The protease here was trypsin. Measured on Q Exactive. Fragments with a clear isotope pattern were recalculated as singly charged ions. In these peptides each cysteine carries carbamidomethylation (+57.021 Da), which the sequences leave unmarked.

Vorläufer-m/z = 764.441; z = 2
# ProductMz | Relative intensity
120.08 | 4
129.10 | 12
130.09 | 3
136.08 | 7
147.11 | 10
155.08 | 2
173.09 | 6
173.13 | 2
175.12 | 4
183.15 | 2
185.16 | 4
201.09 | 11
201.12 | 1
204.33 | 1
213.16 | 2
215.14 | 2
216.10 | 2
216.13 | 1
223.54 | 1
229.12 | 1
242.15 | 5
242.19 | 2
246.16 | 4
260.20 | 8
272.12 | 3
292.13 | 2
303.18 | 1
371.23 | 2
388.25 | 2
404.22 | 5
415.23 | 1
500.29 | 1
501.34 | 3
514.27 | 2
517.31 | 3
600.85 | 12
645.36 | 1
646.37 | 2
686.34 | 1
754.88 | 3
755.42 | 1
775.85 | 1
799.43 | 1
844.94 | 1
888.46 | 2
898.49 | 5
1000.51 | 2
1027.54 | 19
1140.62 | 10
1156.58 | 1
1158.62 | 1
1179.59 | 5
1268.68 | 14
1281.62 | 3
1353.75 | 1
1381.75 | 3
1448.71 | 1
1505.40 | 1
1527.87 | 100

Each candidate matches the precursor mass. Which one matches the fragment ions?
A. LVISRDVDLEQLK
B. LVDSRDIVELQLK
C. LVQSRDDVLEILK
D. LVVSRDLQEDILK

Best fit: B
Matched ions (b and y): 9 for A, 14 for B, 5 for C and 5 for D.

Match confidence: near certain, 99%
Peak assignments: y1-H2O at 129.10 | y1-NH3 at 130.09 | y1 at 147.11 | a2 at 185.16 | b2 at 213.16 | y2-H2O at 242.19 | y2 at 260.20 | y3-NH3 at 371.23 | y3 at 388.25 | y4 at 501.34 | b9 2+ at 514.27 | y10 2+ at 600.85 | b6 at 686.34 | b7 at 799.43 | b8 at 898.49 | b9 at 1027.54 | b10 at 1140.62 | b11 at 1268.68 | b12 at 1381.75 | parent at 1527.87